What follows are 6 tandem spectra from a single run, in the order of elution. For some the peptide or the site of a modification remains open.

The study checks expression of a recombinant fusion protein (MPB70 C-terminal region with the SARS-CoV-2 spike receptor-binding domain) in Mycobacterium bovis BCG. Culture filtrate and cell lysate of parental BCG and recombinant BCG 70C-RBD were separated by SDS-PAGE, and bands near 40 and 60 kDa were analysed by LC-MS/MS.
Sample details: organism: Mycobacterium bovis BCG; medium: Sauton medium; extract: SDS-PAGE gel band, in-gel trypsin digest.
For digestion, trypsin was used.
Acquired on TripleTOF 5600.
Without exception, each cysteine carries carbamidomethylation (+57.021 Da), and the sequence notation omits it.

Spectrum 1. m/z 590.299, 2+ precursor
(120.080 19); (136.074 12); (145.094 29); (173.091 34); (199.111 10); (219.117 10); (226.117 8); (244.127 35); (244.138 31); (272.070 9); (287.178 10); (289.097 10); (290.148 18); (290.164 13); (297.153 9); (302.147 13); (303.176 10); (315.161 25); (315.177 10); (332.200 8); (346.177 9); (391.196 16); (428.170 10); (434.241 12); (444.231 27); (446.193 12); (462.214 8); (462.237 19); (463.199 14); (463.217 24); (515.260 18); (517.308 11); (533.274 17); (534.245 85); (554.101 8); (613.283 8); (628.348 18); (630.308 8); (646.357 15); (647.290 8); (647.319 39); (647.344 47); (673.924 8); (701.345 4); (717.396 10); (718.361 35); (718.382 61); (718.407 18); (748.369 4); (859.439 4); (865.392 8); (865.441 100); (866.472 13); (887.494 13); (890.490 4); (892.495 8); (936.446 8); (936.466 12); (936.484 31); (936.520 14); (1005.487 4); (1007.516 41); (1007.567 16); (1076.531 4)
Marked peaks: {"y_2 +QR": 303.176, "y_3 +C": 463.217, "y_4 +A": 534.245, "y_5 +L": 647.319, "y_6 +A": 718.361, "y_7 +F": 865.441, "y_8 +A": 936.466, "y_9 +A": 1007.516, "b_2 +TA": 173.091, "b_3 +A": 244.127, "b_4 +A": 315.161, "b_5 +F": 462.237, "b_6 +A": 533.274, "b_7 +L": 646.357, "b_8 +A": 717.396, "b_10 +CQ": 1005.487, "y_5-17": 630.308, "y_6-17": 701.345, "b_3-18": 226.117, "b_4-18": 297.153, "b_5-18": 444.231, "b_6-18": 515.260, "b_7-18": 628.348, "a_5": 434.241, "internal CQ": 289.097, "internal AAF": 290.148, "Imm-F": 120.080}
Leading candidate: TAAAFALACQR, 99%

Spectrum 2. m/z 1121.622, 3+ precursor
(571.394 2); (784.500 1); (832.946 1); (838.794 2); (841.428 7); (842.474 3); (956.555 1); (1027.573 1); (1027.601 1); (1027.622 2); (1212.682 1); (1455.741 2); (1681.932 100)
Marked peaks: {"y_16": 1681.932, "b_16^2+": 841.428}
Leading candidate: VSSNEVSLDVPIRDLGLKSIDVLAIPGDLGDR, 55% / something else, 45%

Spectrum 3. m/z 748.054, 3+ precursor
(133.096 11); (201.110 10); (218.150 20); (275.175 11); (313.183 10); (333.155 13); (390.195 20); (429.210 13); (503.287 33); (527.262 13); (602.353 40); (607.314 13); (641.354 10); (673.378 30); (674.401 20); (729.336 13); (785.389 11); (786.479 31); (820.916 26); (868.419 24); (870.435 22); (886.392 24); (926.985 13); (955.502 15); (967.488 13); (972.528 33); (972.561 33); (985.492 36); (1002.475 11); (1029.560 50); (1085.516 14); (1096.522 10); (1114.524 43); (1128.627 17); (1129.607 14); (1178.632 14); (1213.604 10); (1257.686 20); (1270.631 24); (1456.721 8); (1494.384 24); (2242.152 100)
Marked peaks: {"y_2 +AK": 218.150, "y_4 +GD": 390.195, "y_5 +I": 503.287, "y_6 +V": 602.353, "y_7 +A": 673.378, "y_8 +L": 786.479, "y_10 +GE": 972.528, "y_11 +G": 1029.560, "y_12 +V": 1128.627, "y_13 +E": 1257.686, "b_9": 985.492, "b_10 +E": 1114.524, "b_11 +V": 1213.604, "b_12 +G": 1270.631, "y_10-17": 955.502, "b_8-18": 868.419, "b_9-18": 967.488, "b_10-18": 1096.522, "parent": 2242.152}
Leading candidate: IIAQEDDTVEVGGELAVIGDAK, 90%

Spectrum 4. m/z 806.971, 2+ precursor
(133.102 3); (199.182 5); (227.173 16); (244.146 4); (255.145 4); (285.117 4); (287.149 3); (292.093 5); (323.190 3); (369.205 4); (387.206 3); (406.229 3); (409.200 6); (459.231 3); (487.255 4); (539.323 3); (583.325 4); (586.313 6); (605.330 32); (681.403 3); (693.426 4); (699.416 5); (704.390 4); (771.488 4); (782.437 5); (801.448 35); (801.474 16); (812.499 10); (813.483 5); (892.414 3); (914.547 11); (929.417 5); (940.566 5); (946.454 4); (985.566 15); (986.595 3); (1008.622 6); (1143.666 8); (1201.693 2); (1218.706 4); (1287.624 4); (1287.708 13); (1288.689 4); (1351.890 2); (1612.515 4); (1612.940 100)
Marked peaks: {"y_3 +FDK": 409.200, "y_5 +PV": 605.330, "y_6 +V": 704.390, "y_7 +P": 801.448, "y_8 +L": 914.547, "y_9 +A": 985.566, "y_13": 1287.708, "b_2 +LL": 227.173, "b_8": 699.416, "b_9 +L": 812.499, "b_11 +PV": 1008.622, "b_6-18": 539.323, "b_8-18": 681.403, "a_2": 199.182, "parent": 1612.940}
Leading candidate: LLVSGSAALPVPVFDK, 99%

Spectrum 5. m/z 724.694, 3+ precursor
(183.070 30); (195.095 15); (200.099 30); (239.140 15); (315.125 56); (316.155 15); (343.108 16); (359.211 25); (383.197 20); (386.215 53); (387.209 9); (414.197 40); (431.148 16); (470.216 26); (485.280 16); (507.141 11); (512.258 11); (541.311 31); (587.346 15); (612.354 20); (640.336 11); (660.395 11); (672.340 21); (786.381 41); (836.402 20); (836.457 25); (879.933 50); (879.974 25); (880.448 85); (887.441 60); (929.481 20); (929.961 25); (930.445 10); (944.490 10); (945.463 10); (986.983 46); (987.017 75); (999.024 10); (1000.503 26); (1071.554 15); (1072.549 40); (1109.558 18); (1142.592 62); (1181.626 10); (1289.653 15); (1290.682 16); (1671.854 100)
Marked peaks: {"y_8": 786.381, "y_9 +T": 887.441, "y_10 +L": 1000.503, "y_11 +A": 1071.554, "y_12 +A": 1142.592, "y_13 +F": 1289.653, "y_17": 1671.854, "y_18^2+ +S": 879.933, "y_19^2+ +V": 929.481, "y_20^2+ +D": 986.983, "b_3 +AQD": 315.125, "b_4 +V": 414.197}
Leading candidate: AQDVSPGDLFAALTGSTTHGAR, 90%

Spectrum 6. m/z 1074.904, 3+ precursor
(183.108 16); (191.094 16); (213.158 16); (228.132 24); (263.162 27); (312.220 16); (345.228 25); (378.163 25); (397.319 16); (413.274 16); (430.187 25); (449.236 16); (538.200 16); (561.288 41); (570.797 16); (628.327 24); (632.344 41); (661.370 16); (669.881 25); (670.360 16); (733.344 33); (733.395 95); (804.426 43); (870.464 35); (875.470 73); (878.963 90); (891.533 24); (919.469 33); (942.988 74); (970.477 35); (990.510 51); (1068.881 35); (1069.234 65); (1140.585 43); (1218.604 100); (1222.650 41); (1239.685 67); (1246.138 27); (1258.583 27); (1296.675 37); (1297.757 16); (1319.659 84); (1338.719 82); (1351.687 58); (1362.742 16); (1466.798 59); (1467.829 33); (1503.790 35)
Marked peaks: {"y_3 +GLR": 345.228, "y_5 +DT": 561.288, "y_6 +A": 632.344, "y_7 +T": 733.395, "y_8 +A": 804.426, "y_9 +A": 875.470, "y_10 +D": 990.510, "y_12 +DL": 1218.604, "y_13 +T": 1319.659, "y_15 +AL": 1503.790, "y_18^2+ +PGV": 878.963, "y_19^2+ +Q": 942.988, "b_2 +VL": 213.158, "b_9": 970.477, "b_11 +VA": 1140.585, "b_12 +V": 1239.685, "b_13 +V": 1338.719, "b_14 +Q": 1466.798, "y_18-17^2+": 870.464, "b_12-17": 1222.650, "parent-18^3+": 1068.881, "parent-17^3+": 1069.234}
Leading candidate: VLEVDTANQVAVVQPGVALTDLDAATADTGLR, 90%